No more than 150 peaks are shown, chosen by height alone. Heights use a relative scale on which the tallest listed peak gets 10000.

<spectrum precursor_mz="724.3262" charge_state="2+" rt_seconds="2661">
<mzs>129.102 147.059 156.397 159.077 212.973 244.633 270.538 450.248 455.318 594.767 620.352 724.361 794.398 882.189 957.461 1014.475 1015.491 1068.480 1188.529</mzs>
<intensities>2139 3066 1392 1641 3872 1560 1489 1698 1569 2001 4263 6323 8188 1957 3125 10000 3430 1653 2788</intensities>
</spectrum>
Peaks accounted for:
450.248	y3
620.352	y5
794.398	y6
957.461	y7
1014.475	y8
1188.529	y9
594.767	y9++
159.077	b2
Proposed sequence: TGTC(pam)GYC(pam)GLQFR (prob. 99%)
Formula: C61H94N18O19S2; Share of listed intensity explained: 54%; Protein: NADH dehydrogenase [ubiquinone] iron-sulfur protein 6, mitochondrial (NDUFS6, P23934); Position in protein: 109-120; Neutral mass: 1446.638 Da; Residues whose order the peaks leave open: T1-G2, G8-L9, Q10-R12

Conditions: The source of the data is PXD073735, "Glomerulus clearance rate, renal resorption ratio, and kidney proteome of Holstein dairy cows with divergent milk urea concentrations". Sample origin: Bos taurus. Recorded for this sample: strain: German Holstein; material: kidney cortex and medulla; medium: total mixed ration, 15% crude protein. Digestion: trypsin. Tandem mass spectra were obtained on Q Exactive HF.